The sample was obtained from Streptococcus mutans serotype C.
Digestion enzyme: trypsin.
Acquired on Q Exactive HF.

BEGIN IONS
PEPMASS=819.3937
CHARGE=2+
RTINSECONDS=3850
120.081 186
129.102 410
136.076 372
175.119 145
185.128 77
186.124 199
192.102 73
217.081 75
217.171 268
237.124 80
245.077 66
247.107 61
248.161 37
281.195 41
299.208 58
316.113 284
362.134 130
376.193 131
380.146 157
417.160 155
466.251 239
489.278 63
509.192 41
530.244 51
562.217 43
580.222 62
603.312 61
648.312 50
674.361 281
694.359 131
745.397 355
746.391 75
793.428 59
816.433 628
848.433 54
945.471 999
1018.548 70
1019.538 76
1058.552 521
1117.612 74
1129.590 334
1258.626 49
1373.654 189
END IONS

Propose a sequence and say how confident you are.
YTDEAIEAAANLSNR, 99%

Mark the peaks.
imm(Y) (136.076) | y1 (175.119) | internal-AI (185.128) | internal-TD (217.081) | a2 (237.124) | internal-DE (245.077) | b2-H2O (247.107) | internal-DEA (316.113) | b3-H2O (362.134) | y3 (376.193) | b3 (380.146) | internal-TDEA (417.160) | y4 (489.278) | b4 (509.192) | b5-H2O (562.217) | b5 (580.222) | y5 (603.312) | y6 (674.361) | y7 (745.397) | y8 (816.433) | y9 (945.471) | y10 (1058.552) | y11 (1129.590) | y12 (1258.626) | y13 (1373.654)

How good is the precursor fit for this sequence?
Since the calculated m/z is 819.3919, the error works out to +2.2 ppm.

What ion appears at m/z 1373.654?
You are looking at y13 at m/z 1373.654, which corresponds to the last 13 residues (DEAIEAAANLSNR), charge 1+.

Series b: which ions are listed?
b3, b4 and b5.